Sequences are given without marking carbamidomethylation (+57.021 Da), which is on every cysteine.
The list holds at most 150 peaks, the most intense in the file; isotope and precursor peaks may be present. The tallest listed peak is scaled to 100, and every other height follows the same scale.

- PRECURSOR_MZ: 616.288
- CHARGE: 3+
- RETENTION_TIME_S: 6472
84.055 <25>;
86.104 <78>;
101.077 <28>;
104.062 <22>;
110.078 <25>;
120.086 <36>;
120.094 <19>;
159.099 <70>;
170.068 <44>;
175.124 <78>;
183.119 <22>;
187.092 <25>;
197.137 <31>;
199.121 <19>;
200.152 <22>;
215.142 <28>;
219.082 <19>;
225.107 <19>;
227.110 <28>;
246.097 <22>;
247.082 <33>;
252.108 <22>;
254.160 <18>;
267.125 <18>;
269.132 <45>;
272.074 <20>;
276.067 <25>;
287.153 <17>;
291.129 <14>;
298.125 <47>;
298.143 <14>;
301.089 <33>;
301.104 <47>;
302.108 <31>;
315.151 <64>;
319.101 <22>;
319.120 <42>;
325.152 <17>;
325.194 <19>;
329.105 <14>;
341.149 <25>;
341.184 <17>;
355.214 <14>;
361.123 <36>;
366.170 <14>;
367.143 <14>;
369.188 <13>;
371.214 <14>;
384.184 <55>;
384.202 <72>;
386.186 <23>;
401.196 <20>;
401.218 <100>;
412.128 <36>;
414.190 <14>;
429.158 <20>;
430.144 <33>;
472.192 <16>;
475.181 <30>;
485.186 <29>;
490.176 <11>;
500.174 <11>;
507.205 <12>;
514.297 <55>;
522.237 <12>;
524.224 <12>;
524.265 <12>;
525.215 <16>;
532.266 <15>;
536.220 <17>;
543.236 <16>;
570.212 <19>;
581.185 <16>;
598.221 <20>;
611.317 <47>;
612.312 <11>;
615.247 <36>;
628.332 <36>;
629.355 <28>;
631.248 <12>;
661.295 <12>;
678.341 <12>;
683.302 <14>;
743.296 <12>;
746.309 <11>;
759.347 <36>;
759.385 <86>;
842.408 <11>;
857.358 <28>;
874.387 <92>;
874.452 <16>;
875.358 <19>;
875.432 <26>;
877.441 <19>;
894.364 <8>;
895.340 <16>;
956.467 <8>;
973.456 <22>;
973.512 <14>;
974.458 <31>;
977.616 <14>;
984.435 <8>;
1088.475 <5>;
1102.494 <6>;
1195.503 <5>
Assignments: 175.124 -> y1 +R | 401.218 -> y3 +PE | 514.297 -> y4 +L | 628.332 -> y5 +N | 759.385 -> y6 +M | 315.151 -> b2 +WQ | 475.181 -> b3 +C | 746.309 -> b6 +GTI | 874.387 -> b7 +Q | 973.456 -> b8 +V | 1088.475 -> b9 +D | 384.184 -> y3-NH3 | 611.317 -> y5-NH3 | 678.341 -> y12-NH3²⁺ | 298.125 -> b2-NH3 | 857.358 -> b7-NH3 | 956.467 -> b8-NH3 | 287.153 -> a2 | 361.123 -> int DMN | 612.312 -> y5-NH3 iso1
Possible sequences:
#1 WQCGTIQVDMNLPER (99%)
Modifications: only the fixed ones; Formula: C78H123N23O25S2; Bonds covered: 10 of 14; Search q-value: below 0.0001; Source protein: Threonine--tRNA ligase (thrS, P56071); Residues: 453-467; Species: Helicobacter pylori; Neutral mass: 1845.842 Da

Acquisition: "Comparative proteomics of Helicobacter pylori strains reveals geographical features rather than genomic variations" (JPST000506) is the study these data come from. Recorded for this sample: organism: Helicobacter pylori. Enzymatic digestion was performed using trypsin.